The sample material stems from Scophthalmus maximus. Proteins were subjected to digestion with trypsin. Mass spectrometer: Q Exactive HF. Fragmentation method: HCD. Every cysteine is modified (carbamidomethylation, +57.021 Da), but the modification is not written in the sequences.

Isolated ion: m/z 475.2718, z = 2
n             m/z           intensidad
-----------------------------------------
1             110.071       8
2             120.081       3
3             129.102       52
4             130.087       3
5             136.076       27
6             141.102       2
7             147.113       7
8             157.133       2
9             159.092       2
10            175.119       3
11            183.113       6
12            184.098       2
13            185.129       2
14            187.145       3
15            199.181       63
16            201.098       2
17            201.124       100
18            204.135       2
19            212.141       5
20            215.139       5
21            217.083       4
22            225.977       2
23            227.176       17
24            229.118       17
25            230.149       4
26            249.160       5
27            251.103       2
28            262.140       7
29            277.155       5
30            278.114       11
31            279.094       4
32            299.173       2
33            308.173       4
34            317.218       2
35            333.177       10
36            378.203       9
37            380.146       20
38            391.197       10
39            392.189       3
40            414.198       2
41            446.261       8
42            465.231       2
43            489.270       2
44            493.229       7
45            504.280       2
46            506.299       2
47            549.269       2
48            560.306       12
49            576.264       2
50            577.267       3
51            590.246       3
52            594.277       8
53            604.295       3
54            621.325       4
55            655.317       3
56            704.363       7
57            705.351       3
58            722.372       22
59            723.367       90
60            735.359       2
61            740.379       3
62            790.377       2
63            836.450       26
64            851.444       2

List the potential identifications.
#1 LLYNLADK - 0.99

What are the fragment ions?
147.113 (y1 +K), 262.140 (y2 +D), 333.177 (y3 +A), 446.261 (y4 +L), 560.306 (y5 +N), 723.367 (y6 +Y), 836.450 (y7 +L), 227.176 (b2 +LL), 504.280 (b4 +YN), 129.102 (y1-H2O), 130.087 (y1-NH3), 705.351 (y6-H2O), 199.181 (a2), 157.133 (internal LA-CO), 185.129 (internal LA), 249.160 (internal LY-CO), 277.155 (internal LY), 278.114 (internal YN), 299.173 (internal NLA), 391.197 (internal LYN), 414.198 (internal NLAD), 136.076 (immonium Y)

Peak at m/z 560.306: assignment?
Ion: y5. m/z: 560.306. Corresponds to the last 5 residues (NLADK), charge 1+.

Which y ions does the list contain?
y1, y2, y3, y4, y5, y6 and y7.

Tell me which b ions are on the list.
b2 and b4.

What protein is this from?
Electron transfer flavoprotein subunit alpha (ETFA, A0A8D3C5G6), residues 234 to 241.